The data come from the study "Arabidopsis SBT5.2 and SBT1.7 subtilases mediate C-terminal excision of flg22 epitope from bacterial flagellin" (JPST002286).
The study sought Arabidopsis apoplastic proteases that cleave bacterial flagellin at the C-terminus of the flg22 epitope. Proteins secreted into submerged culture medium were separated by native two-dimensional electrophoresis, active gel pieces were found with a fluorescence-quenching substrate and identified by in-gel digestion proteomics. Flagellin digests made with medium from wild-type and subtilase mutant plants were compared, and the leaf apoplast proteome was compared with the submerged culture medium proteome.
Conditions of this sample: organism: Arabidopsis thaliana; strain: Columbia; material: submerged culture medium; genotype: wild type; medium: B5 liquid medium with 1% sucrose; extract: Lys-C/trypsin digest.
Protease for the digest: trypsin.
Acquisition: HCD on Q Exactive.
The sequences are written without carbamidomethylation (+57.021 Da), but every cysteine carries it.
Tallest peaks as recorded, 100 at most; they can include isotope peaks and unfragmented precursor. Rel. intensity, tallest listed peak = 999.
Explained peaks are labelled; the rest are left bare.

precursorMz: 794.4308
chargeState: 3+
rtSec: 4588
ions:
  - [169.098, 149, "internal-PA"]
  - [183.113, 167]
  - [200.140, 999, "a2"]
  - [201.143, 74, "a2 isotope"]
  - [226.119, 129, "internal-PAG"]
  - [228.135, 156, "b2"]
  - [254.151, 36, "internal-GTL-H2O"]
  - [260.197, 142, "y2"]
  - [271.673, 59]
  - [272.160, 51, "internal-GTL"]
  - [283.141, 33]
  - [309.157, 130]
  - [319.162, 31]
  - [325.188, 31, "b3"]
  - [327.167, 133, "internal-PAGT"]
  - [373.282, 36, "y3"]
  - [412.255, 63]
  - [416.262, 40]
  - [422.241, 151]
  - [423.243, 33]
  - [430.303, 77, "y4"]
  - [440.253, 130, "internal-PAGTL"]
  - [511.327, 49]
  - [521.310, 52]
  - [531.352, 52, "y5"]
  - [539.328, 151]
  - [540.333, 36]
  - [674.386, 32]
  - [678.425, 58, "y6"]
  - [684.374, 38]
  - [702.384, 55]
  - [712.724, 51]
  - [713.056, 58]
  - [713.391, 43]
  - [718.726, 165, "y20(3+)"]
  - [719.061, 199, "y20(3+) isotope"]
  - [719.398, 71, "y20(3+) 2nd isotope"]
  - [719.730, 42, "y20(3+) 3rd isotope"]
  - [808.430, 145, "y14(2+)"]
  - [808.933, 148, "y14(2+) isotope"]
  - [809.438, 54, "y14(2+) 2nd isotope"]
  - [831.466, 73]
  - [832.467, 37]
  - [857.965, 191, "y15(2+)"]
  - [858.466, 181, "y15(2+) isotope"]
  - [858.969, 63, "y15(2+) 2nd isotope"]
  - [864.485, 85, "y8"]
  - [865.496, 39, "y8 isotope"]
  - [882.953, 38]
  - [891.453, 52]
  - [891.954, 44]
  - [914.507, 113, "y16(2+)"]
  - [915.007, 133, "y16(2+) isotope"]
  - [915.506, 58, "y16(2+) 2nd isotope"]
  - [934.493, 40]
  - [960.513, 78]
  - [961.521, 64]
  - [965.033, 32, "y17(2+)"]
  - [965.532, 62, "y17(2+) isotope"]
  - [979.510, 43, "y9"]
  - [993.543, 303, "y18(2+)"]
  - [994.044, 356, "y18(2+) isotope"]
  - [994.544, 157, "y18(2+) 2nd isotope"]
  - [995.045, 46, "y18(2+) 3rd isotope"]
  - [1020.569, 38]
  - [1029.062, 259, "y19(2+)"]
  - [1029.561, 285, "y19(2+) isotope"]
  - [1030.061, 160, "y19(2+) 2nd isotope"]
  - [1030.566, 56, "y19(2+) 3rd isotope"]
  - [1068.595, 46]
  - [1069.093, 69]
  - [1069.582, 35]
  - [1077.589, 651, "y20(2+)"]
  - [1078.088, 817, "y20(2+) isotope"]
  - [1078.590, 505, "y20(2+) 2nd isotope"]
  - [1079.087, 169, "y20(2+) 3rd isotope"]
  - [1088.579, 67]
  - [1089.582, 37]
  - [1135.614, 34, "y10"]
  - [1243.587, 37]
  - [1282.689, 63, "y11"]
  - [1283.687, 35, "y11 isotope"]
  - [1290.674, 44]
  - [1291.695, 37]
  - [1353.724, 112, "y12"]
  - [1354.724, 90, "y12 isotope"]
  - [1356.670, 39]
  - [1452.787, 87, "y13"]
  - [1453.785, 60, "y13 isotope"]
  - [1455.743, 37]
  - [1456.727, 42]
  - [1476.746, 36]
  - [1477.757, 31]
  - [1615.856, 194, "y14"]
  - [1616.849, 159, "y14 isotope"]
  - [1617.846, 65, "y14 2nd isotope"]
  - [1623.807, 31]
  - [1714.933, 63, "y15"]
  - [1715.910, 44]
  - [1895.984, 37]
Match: NIPAGTLVYVAFRDGEFTGLLK
Match confidence: almost certain, 99%
Modified residues: none
Calculated monoisotopic mass: 2380.2791 Da
Precursor mass error: -3.6 ppm
Explained intensity: 79%
Bonds covered: 18 of 21
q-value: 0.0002
Neutral mass: 2380.271 Da
Residues the ladder does not order: N1-I2, G15-E16, L21-K22